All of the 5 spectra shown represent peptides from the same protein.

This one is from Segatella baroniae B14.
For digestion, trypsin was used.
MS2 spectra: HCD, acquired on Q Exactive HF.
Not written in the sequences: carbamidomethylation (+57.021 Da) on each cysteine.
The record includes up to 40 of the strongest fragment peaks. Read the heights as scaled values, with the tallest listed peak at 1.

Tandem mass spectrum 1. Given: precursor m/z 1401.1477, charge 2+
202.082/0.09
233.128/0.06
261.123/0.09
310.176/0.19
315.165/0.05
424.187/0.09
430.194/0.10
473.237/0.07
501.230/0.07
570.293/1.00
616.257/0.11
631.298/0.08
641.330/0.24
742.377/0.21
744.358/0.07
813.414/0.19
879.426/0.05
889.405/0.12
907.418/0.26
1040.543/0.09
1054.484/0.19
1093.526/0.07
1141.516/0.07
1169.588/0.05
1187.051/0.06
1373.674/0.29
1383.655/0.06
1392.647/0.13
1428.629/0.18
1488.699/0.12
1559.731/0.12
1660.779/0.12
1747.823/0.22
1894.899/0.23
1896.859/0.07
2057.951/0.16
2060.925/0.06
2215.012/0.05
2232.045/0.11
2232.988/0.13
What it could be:
#1 SNIDADKYFSTADGFENLATAPYYK 0.99
Marked peaks:
202.082/0.09 (b2)
233.128/0.06 (PY-28 internal)
261.123/0.09 (PY internal)
310.176/0.19 (y2)
315.165/0.05 (b3)
424.187/0.09 (PYY internal)
430.194/0.10 (b4)
473.237/0.07 (y3)
501.230/0.07 (b5)
570.293/1.00 (y4)
616.257/0.11 (b6)
631.298/0.08 (none)
641.330/0.24 (y5)
742.377/0.21 (y6)
744.358/0.07 (b7)
813.414/0.19 (y7)
879.426/0.05 (a8)
889.405/0.12 (b8-18)
907.418/0.26 (b8)
1040.543/0.09 (y9)
1054.484/0.19 (b9)
1093.526/0.07 (y19^2)
1141.516/0.07 (b10)
1169.588/0.05 (y10)
1187.051/0.06 (none)
1373.674/0.29 (y12)
1383.655/0.06 (none)
1392.647/0.13 (parent-17^2)
1428.629/0.18 (b13)
1488.699/0.12 (y13)
1559.731/0.12 (y14)
1660.779/0.12 (y15)
1747.823/0.22 (y16)
1894.899/0.23 (y17)
1896.859/0.07 (none)
2057.951/0.16 (y18)
2060.925/0.06 (none)
2215.012/0.05 (none)
2232.045/0.11 (none)
2232.988/0.13 (none)

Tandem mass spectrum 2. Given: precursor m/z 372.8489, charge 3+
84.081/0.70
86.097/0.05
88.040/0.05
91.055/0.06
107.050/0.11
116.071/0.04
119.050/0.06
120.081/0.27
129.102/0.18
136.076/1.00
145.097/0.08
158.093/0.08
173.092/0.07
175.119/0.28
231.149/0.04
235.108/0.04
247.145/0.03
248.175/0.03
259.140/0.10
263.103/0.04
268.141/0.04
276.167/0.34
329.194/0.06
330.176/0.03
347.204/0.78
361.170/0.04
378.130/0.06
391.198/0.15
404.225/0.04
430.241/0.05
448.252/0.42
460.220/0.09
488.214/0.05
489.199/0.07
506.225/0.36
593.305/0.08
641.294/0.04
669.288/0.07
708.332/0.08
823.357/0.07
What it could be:
#1 KFDDYTATR 0.99
Marked peaks:
84.081/0.70 (K-17 immonium)
86.097/0.05 (none)
88.040/0.05 (D immonium)
91.055/0.06 (none)
107.050/0.11 (none)
116.071/0.04 (none)
119.050/0.06 (none)
120.081/0.27 (F immonium)
129.102/0.18 (none)
136.076/1.00 (Y immonium)
145.097/0.08 (TA-28 internal)
158.093/0.08 (y1-17)
173.092/0.07 (TA internal)
175.119/0.28 (y1)
231.149/0.04 (none)
235.108/0.04 (FD-28 internal)
247.145/0.03 (none)
248.175/0.03 (a2)
259.140/0.10 (none)
263.103/0.04 (FD internal)
268.141/0.04 (none)
276.167/0.34 (none)
329.194/0.06 (y3-18)
330.176/0.03 (y3-17)
347.204/0.78 (y3)
361.170/0.04 (none)
378.130/0.06 (FDD internal)
391.198/0.15 (b3)
404.225/0.04 (none)
430.241/0.05 (y4-18)
448.252/0.42 (y4)
460.220/0.09 (none)
488.214/0.05 (b4-18)
489.199/0.07 (b4-17)
506.225/0.36 (b4)
593.305/0.08 (y5-18)
641.294/0.04 (a5)
669.288/0.07 (b5)
708.332/0.08 (y6-18)
823.357/0.07 (b7-18)

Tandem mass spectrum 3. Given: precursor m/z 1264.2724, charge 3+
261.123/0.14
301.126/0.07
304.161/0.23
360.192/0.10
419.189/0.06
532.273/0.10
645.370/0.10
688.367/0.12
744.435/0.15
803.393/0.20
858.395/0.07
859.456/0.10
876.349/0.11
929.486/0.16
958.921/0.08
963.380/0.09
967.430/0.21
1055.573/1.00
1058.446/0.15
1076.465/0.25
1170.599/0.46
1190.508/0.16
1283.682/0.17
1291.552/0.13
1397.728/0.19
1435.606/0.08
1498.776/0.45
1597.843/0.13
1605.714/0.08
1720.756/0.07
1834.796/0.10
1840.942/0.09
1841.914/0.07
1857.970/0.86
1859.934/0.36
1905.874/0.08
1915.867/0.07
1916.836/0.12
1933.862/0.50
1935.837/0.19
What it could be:
#1 HYSDGTTNSINTGSGIDNVPYVTNLDPVDVILDER 0.99
Marked peaks:
261.123/0.14 (PY internal)
301.126/0.07 (b2)
304.161/0.23 (y2)
360.192/0.10 (VPY internal)
419.189/0.06 (y3)
532.273/0.10 (y4)
645.370/0.10 (none)
688.367/0.12 (PYVTNL internal)
744.435/0.15 (none)
803.393/0.20 (none)
858.395/0.07 (none)
859.456/0.10 (y7)
876.349/0.11 (b8)
929.486/0.16 (y16^2)
958.921/0.08 (b19-17^2)
963.380/0.09 (b9)
967.430/0.21 (b19^2)
1055.573/1.00 (y9)
1058.446/0.15 (b10-18)
1076.465/0.25 (b10)
1170.599/0.46 (y10)
1190.508/0.16 (b11)
1283.682/0.17 (y11)
1291.552/0.13 (b12)
1397.728/0.19 (y12)
1435.606/0.08 (b14)
1498.776/0.45 (y13)
1597.843/0.13 (y14)
1605.714/0.08 (b16)
1720.756/0.07 (b17)
1834.796/0.10 (b18)
1840.942/0.09 (y16-17)
1841.914/0.07 (none)
1857.970/0.86 (y16)
1859.934/0.36 (none)
1905.874/0.08 (none)
1915.867/0.07 (none)
1916.836/0.12 (b19-17)
1933.862/0.50 (b19)
1935.837/0.19 (none)

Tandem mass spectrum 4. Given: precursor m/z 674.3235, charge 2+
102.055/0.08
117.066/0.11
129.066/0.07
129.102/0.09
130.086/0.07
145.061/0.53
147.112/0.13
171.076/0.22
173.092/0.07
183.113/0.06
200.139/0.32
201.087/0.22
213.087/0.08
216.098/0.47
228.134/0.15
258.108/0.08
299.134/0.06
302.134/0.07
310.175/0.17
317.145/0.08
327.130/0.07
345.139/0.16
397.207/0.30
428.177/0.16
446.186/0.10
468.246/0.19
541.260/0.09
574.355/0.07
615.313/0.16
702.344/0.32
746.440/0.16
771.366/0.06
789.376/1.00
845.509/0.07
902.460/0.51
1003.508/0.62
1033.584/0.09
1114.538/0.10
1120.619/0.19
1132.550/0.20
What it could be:
#1 SGAETLSSFASYK 0.99
Marked peaks:
102.055/0.08 (E immonium)
117.066/0.11 (a2)
129.066/0.07 (GA internal)
129.102/0.09 (y1-18)
130.086/0.07 (y1-17)
145.061/0.53 (b2)
147.112/0.13 (y1)
171.076/0.22 (none)
173.092/0.07 (AE-28 internal)
183.113/0.06 (none)
200.139/0.32 (none)
201.087/0.22 (AE internal)
213.087/0.08 (none)
216.098/0.47 (b3)
228.134/0.15 (none)
258.108/0.08 (GAE internal)
299.134/0.06 (none)
302.134/0.07 (AET internal)
310.175/0.17 (y2)
317.145/0.08 (a4)
327.130/0.07 (b4-18)
345.139/0.16 (b4)
397.207/0.30 (y3)
428.177/0.16 (b5-18)
446.186/0.10 (b5)
468.246/0.19 (y4)
541.260/0.09 (b6-18)
574.355/0.07 (none)
615.313/0.16 (y5)
702.344/0.32 (y6)
746.440/0.16 (none)
771.366/0.06 (y7-18)
789.376/1.00 (y7)
845.509/0.07 (none)
902.460/0.51 (y8)
1003.508/0.62 (y9)
1033.584/0.09 (none)
1114.538/0.10 (y10-18)
1120.619/0.19 (none)
1132.550/0.20 (y10)

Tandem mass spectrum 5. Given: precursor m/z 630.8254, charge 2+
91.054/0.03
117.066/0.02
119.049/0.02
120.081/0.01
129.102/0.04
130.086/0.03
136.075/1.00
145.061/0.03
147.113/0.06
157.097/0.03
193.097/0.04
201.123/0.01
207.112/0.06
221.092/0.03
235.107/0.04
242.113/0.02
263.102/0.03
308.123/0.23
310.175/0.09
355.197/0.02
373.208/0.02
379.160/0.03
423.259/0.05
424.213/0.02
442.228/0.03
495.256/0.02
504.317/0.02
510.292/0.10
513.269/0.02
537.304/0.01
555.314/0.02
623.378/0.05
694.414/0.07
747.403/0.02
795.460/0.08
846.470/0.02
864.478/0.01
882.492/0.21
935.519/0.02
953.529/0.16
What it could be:
#1 SGYASTALSLYK 0.99
Marked peaks:
91.054/0.03 (none)
117.066/0.02 (a2)
119.049/0.02 (none)
120.081/0.01 (none)
129.102/0.04 (y1-18)
130.086/0.03 (y1-17)
136.075/1.00 (Y immonium)
145.061/0.03 (b2)
147.113/0.06 (y1)
157.097/0.03 (none)
193.097/0.04 (GY-28 internal)
201.123/0.01 (LS internal)
207.112/0.06 (YA-28 internal)
221.092/0.03 (GY internal)
235.107/0.04 (YA internal)
242.113/0.02 (none)
263.102/0.03 (none)
308.123/0.23 (b3)
310.175/0.09 (y2)
355.197/0.02 (none)
373.208/0.02 (STAL internal)
379.160/0.03 (b4)
423.259/0.05 (y3)
424.213/0.02 (none)
442.228/0.03 (none)
495.256/0.02 (none)
504.317/0.02 (none)
510.292/0.10 (y4)
513.269/0.02 (none)
537.304/0.01 (none)
555.314/0.02 (none)
623.378/0.05 (y5)
694.414/0.07 (y6)
747.403/0.02 (none)
795.460/0.08 (y7)
846.470/0.02 (none)
864.478/0.01 (y8-18)
882.492/0.21 (y8)
935.519/0.02 (y9-18)
953.529/0.16 (y9)

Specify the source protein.
RagB/SusD domain protein (PBR_0731, D8DT52).

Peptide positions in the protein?
SNIDADKYFSTADGFENLATAPYYK (32-56), SGYASTALSLYK (80-91), KFDDYTATR (441-449), SGAETLSSFASYK (496-508), HYSDGTTNSINTGSGIDNVPYVTNLDPVDVILDER (510-544).

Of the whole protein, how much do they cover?
covered=94; length=615 residues; coverage=15%